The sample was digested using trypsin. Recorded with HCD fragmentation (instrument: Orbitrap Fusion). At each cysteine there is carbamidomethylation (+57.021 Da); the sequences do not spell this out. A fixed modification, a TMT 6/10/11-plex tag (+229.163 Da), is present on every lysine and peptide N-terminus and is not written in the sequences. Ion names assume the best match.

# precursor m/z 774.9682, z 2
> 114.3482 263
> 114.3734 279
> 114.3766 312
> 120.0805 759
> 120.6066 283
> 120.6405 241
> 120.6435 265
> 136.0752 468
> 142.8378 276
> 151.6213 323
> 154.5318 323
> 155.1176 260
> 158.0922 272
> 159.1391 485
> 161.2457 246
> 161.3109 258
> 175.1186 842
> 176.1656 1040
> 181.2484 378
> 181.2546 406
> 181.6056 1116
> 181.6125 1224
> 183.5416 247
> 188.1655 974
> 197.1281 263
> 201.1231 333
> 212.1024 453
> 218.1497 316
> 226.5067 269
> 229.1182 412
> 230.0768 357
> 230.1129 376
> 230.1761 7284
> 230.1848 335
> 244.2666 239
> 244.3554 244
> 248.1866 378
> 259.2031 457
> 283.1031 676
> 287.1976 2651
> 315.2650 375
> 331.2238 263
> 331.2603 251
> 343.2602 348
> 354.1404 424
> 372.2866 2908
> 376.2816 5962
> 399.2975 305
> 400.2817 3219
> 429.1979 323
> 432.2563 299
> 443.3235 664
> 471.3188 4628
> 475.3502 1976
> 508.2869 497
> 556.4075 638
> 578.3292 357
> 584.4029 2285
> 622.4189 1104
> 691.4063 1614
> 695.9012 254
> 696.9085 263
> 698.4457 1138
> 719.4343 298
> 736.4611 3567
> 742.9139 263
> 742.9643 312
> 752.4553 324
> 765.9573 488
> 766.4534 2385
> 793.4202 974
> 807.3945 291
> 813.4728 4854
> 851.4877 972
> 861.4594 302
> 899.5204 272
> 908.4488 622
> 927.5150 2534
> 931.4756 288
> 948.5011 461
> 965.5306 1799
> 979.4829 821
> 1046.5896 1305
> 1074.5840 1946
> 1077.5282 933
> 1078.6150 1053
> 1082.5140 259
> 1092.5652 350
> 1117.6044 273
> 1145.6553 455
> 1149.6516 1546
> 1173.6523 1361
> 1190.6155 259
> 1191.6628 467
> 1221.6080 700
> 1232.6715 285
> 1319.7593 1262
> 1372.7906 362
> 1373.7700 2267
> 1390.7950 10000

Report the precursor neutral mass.
From (m/z − 1.00728) × 2 we get 1547.922 Da.

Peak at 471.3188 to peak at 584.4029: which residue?
The gap is 113.0841, which matches leucine or isoleucine (L/I), residue mass 113.0841.

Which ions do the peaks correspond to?
y1 +K (376.28), y2 +V (475.35), y3 +F (622.42), y4 +N (736.46), y5 +D (851.49), y6 +N (965.53), y7 +L (1078.62), y8 +A (1149.65), b1 +G (287.20), b2 +I (400.28), b3 +A (471.32), b4 +L (584.40), b5 +N (698.45), b6 +D (813.47), b7 +N (927.52), b8 +F (1074.58), b9 +V (1173.65), y4-NH3 (719.43), y6-NH3 (948.50), a1 (259.20), a2 (372.29), a3 (443.32), a4 (556.41), a7 (899.52), a8 (1046.59), a9 (1145.66), p-H2O²⁺ (765.96), p-NH3²⁺ (766.45), int(ND) (230.08), immonium F (120.08)

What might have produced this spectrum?
GIALNDNFVK (99%)

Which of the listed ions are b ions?
b1, b2, b3, b4, b5, b6, b7, b8 and b9.

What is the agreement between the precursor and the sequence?
Theory gives m/z 774.9611; the error is then +9.1 ppm.

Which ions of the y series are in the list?
y1, y2, y3, y4, y5, y6, y7 and y8.

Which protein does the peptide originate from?
Glyceraldehyde-3-phosphate dehydrogenase A (gapA, P0A9B4), residues 298 to 307.